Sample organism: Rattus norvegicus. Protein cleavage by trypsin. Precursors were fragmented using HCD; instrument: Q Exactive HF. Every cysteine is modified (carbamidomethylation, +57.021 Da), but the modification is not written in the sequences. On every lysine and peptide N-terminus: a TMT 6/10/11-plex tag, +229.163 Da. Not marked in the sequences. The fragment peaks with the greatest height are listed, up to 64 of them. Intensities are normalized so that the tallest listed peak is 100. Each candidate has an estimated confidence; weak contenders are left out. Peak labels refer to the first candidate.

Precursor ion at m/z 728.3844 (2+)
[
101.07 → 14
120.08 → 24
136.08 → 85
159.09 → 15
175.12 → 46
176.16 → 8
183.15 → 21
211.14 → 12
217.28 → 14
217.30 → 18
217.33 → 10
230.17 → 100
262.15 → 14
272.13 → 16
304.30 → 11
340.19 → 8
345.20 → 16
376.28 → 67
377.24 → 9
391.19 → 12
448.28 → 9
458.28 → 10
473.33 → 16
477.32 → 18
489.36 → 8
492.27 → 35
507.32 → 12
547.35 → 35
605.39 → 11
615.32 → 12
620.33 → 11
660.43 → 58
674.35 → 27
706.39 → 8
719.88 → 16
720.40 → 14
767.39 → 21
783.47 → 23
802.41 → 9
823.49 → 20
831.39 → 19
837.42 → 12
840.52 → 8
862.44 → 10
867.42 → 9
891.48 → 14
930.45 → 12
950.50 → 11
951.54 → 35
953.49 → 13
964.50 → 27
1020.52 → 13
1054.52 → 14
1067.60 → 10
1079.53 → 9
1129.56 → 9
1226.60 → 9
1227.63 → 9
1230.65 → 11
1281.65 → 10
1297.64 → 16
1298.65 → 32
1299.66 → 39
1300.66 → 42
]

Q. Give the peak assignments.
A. 230.17 cleaved tag | 175.12 y1 | 492.27 b2 | 964.50 y7 | 120.08 imm F | 767.39 b4 | 272.13 y2-NH3 | 159.09 imm W | 101.07 imm Q | 1054.52 b6 | 953.49 b5 | 620.33 b3 | 1281.65 b8 | 377.24 b1 | 1079.53 y8

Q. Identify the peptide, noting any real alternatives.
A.
#1 FDQFWTINR: 0.99

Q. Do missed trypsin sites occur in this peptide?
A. It has none.